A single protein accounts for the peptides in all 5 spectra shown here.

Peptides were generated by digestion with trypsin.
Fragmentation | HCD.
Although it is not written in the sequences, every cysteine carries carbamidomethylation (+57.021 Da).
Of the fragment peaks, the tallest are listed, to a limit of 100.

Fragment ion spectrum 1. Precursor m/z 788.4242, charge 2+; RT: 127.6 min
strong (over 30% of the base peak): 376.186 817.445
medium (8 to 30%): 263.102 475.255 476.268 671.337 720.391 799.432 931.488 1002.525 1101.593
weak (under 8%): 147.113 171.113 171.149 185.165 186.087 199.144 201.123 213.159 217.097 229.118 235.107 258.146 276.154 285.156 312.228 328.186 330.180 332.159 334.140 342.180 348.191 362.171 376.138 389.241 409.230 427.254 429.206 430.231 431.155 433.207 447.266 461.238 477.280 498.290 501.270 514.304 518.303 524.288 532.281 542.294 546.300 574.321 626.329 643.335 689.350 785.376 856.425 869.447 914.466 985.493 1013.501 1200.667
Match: FDIVVANPPFSLEK
Reliability: confident, 99%
Peak labels: 147.11 -> y1 | 171.11 -> internal VA | 171.15 -> internal VV-CO | 185.17 -> internal IV-CO | 186.09 -> internal AN | 199.14 -> internal VV | 201.12 -> internal SL | 213.16 -> internal IV | 229.12 -> internal DI | 235.11 -> a2 | 258.15 -> y2-H2O | 263.10 -> b2 | 276.15 -> y2 | 285.16 -> internal VAN | 312.23 -> internal IVV | 328.19 -> internal DIV | 332.16 -> internal PFS | 342.18 -> internal PPF | 348.19 -> a3 | 376.19 -> b3 | 389.24 -> y3 | 409.23 -> y7^2+ | 427.25 -> internal DIVV | 475.26 -> b4 | 476.27 -> y4 | 542.29 -> y10-H2O^2+ | 574.32 -> b5 | 671.34 -> internal PPFSLE | 720.39 -> y6 | 799.43 -> y7-H2O | 817.45 -> y7 | 914.47 -> y8-NH3 | 931.49 -> y8 | 985.49 -> y9-NH3 | 1002.53 -> y9 | 1101.59 -> y10 | 1200.67 -> y11

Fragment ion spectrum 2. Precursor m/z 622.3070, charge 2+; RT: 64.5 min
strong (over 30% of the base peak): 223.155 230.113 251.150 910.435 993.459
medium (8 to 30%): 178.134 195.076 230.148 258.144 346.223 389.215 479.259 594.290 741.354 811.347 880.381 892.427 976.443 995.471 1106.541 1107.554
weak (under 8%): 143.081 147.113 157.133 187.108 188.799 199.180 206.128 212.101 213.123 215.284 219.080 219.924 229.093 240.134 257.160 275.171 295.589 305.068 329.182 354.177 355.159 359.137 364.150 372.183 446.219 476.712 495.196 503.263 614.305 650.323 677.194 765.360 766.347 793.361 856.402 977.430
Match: HLLDDFNNQK
Reliability: confident, 99%
Peak labels: 147.11 -> y1 | 223.16 -> a2 | 229.09 -> internal NN | 251.15 -> b2 | 257.16 -> y2-H2O | 258.14 -> y2-NH3 | 275.17 -> y2 | 346.22 -> b3-H2O | 372.18 -> y3-NH3 | 389.22 -> y3 | 476.71 -> b8-NH3^2+ | 479.26 -> b4 | 503.26 -> y4 | 594.29 -> b5 | 650.32 -> y5 | 741.35 -> b6 | 765.36 -> y6 | 880.38 -> y7 | 976.44 -> y8-NH3 | 993.46 -> y8 | 1106.54 -> y9 | 1107.55 -> y9 isotope

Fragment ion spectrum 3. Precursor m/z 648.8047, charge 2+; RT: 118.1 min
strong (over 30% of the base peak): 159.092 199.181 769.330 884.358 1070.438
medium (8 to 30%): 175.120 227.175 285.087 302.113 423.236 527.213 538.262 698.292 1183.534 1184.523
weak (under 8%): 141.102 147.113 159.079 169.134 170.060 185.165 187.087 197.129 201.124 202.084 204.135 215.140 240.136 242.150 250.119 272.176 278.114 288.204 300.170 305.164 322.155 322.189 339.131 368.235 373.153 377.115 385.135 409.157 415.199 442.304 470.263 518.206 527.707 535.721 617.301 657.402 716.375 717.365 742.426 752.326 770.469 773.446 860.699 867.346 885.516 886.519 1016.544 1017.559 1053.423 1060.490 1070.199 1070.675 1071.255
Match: ILWDACDTFR
Reliability: confident, 99%
Peak labels: 159.09 -> Imm-W | 175.12 -> y1 | 199.18 -> a2 | 227.18 -> b2 | 272.18 -> internal LW-CO | 300.17 -> internal LW | 302.11 -> internal WD | 305.16 -> y2-NH3 | 322.19 -> y2 | 373.15 -> internal WDA | 377.12 -> internal CDT | 415.20 -> internal LWD | 423.24 -> y3 | 527.21 -> y8-NH3^2+ | 535.72 -> y8^2+ | 538.26 -> y4 | 698.29 -> y5 | 769.33 -> y6 | 884.36 -> y7 | 1070.44 -> y8 | 1183.53 -> y9

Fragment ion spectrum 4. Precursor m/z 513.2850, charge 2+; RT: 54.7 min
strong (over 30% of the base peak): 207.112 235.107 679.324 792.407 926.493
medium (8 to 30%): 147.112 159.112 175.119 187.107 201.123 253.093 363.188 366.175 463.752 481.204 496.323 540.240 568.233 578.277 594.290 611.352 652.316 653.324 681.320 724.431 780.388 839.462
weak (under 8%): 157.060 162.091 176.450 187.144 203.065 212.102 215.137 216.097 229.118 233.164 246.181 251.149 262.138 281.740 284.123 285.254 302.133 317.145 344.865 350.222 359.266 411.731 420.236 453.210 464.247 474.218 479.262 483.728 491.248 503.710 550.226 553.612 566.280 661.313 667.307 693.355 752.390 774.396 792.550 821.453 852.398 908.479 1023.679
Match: VSDIDHIVK
Reliability: confident, 99%
Peak labels: 147.11 -> y1 | 159.11 -> a2 | 187.11 -> b2 | 246.18 -> y2 | 284.12 -> b3-H2O | 302.13 -> b3 | 350.22 -> internal HIV | 359.27 -> y3 | 366.18 -> internal IDH | 420.24 -> y7^2+ | 463.75 -> y8^2+ | 479.26 -> internal IDHI | 481.20 -> internal DIDH | 496.32 -> y4 | 611.35 -> y5 | 667.31 -> b6 | 724.43 -> y6 | 752.39 -> a7 | 780.39 -> b7 | 821.45 -> y7-H2O | 839.46 -> y7 | 908.48 -> y8-H2O | 926.49 -> y8

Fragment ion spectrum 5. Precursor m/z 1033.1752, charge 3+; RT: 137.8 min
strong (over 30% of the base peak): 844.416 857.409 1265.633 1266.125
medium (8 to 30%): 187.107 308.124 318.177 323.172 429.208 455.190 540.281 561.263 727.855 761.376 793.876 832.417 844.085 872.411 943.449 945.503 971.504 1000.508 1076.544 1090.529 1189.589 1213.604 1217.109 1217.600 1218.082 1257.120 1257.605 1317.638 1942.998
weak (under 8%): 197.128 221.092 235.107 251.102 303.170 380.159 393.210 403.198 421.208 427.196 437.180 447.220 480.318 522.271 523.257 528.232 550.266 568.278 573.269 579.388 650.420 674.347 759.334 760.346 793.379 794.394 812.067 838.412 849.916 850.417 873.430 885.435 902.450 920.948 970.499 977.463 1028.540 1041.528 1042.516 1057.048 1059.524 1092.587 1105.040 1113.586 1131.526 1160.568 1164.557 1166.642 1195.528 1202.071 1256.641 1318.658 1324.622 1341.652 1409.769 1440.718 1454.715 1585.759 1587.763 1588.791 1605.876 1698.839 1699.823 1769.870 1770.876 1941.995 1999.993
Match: FSYGIPPQSYGELAFVQHMIASLNENGK
Reliability: confident, 99%
Peak labels: 187.11 -> y2-NH3 | 235.11 -> b2 | 308.12 -> internal SYG | 318.18 -> y3 | 323.17 -> internal PPQ | 380.16 -> b3-H2O | 403.20 -> internal MIAS | 421.21 -> internal SYGI | 427.20 -> a4 | 429.21 -> y4-H2O | 437.18 -> b4-H2O | 447.22 -> y4 | 455.19 -> b4 | 540.28 -> a5 | 550.27 -> b5-H2O | 561.26 -> y5 | 568.28 -> b5 | 573.27 -> internal PPQSY | 674.35 -> y6 | 761.38 -> y7 | 794.39 -> y14^2+ | 832.42 -> y8 | 873.43 -> b8-NH3 | 945.50 -> y9 | 970.50 -> y18-H2O^2+ | 977.46 -> b9 | 1059.52 -> y10-NH3 | 1076.54 -> y10 | 1160.57 -> b21-NH3^2+ | 1213.60 -> y11 | 1217.11 -> y22^2+ | 1256.64 -> y23-H2O^2+ | 1257.12 -> y23-NH3^2+ | 1265.63 -> y23^2+ | 1266.13 -> y23^2+ isotope | 1317.64 -> b24-NH3^2+ | 1324.62 -> y12-NH3 | 1341.65 -> y12 | 1440.72 -> y13 | 1587.76 -> y14

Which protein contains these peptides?
site-specific DNA-methyltransferase (adenine-specific) (hsdM, Q6MH61, Bdellovibrio bacteriovorus).

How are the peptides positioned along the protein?
ILWDACDTFR (12-21), HLLDDFNNQK (139-148), FDIVVANPPFSLEK (281-294), FSYGIPPQSYGELAFVQHMIASLNENGK (308-335), VSDIDHIVK (425-433).

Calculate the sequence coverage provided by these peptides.
Sequence coverage is 12% (71 of 585 residues).